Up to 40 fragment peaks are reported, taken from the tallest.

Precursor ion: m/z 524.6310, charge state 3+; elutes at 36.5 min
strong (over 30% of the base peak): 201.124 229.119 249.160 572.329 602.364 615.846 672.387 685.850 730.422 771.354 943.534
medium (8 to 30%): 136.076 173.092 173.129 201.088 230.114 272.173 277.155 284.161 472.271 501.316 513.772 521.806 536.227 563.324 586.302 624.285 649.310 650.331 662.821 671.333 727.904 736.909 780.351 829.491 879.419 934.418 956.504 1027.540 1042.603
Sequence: VELSTVNVQTTKPR
ID confidence: secure, 99%
Competing matches: none found
Mods: none | Theoretical neutral mass: 1570.8679 Da | Mass error: +2.1 ppm | Matched intensity: 61% | Cleavages seen: 11 of 13 | Observed mass: 1570.871 Da | Stretches of unproven order: T11-K12, P13-R14
Ion assignments: y2 (272.173) | y4 (501.316) | y5 (602.364) | y6 (730.422) | y7 (829.491) | y8 (943.534) | y8^2+ (472.271) | y9 (1042.603) | y9^2+ (521.806) | y10^2+ (572.329) | y11^2+ (615.846) | y12^2+ (672.387) | y13^2+ (736.909) | b2 (229.119) | y10-18^2+ (563.324) | y13-18^2+ (727.904) | a2 (201.124) | internal QT (230.114)

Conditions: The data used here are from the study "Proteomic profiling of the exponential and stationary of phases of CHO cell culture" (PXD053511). The origin of the sample is Cricetulus griseus. Sample conditions: strain: CHO-K1GS (non-antibody producing); material: cell pellet; medium: CD FortiCHO with 4 mM L-glutamine; treatment: cycloheximide before harvest; dose: 100 µg/ml for 5 min; time: 96 h (exponential phase). Enzyme: trypsin. How were the spectra acquired? On Orbitrap Eclipse, using HCD.